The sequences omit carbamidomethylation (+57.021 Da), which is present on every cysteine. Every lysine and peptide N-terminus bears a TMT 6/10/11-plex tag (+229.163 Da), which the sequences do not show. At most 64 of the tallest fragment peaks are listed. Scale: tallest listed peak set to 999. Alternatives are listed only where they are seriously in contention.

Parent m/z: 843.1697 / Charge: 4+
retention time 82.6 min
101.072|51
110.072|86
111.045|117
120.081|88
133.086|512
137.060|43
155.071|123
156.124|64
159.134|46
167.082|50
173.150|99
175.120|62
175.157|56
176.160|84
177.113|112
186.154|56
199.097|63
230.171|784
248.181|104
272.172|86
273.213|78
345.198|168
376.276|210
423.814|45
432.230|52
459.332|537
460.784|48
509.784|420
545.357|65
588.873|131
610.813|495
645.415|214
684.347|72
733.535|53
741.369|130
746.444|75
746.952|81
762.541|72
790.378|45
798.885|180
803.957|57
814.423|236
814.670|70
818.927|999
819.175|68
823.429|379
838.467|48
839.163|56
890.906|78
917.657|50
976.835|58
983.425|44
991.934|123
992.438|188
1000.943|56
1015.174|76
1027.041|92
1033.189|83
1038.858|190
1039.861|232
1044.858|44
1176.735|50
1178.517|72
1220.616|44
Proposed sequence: DSGKGDSDFNDS[+79.9663]DSDISGDALKK 0.98
Chemical formula: C127[13C]16H230N31[15N]4O55P
Precursor error: +1.9 ppm
Bond coverage: 16 of 22
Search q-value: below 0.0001
Taxon: Mus musculus
Measured neutral mass: 3368.650 Da
Stretches of unproven order: G3-D6, S7-D8, S14-D15, G18-D19
Interpreted peaks: immonium F = 120.081, whole tag = 230.171, b1 = 345.198, y1 = 376.276, y3²⁺ = 423.814, b2 = 432.230, y4²⁺ = 459.332, b6²⁺ = 509.784, y6²⁺ = 545.357, y7²⁺ = 588.873, b8²⁺ = 610.813, y8²⁺ = 645.415, b9²⁺ = 684.347, y2 = 733.535, b10²⁺ = 741.369, y10²⁺ = 746.444, y10²⁺+i = 746.952, b11²⁺ = 798.885, y11²⁺ = 803.957, y12-H3PO4²⁺ = 838.467, b13-H3PO4²⁺ = 890.906, y4 = 917.657, b15-H3PO4²⁺ = 991.934, b15-H3PO4²⁺+i = 992.438, y7 = 1176.735, b8 = 1220.616

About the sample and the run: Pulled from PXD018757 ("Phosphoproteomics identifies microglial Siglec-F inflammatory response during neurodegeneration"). The sample was sourced from Mus musculus. Conditions of this sample: method: TMT labelled, phosphopeptide enrichment, LC-MS/MS. Digestion: trypsin. Fragmented by HCD.